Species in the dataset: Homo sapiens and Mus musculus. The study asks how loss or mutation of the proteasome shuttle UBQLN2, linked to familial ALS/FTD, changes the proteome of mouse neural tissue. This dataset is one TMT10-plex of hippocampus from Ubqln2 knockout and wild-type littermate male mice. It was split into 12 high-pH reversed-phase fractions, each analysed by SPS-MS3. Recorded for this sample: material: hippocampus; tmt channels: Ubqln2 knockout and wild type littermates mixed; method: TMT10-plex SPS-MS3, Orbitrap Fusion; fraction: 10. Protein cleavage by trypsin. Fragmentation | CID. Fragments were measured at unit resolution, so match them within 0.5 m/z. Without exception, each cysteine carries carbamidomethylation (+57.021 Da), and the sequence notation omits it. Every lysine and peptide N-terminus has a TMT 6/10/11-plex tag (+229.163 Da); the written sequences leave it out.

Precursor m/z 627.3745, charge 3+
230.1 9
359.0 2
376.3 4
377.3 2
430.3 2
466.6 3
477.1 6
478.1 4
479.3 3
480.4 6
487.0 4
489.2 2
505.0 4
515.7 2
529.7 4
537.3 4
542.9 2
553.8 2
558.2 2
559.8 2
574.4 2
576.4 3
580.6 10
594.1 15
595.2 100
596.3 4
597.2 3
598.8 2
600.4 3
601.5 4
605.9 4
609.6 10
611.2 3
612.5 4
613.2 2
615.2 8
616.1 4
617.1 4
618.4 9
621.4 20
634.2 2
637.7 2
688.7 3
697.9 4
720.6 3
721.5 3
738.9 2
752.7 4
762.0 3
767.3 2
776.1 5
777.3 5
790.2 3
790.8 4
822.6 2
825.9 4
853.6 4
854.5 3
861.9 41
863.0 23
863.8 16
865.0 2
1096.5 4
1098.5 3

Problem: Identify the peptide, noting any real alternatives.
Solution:
  ANAEKTSGSSIK, 99%

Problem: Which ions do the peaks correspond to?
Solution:
m/z 376.3: y(1)
m/z 576.4: y(3)
m/z 697.9: y(9) 2+
m/z 615.2: b(4)
m/z 537.3: b(6) 2+
m/z 580.6: b(7) 2+
m/z 609.6: b(8) 2+
m/z 621.4: parent-H2O 3+
m/z 616.1: b(4) iso1

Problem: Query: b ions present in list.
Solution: b4, b6, b7 and b8.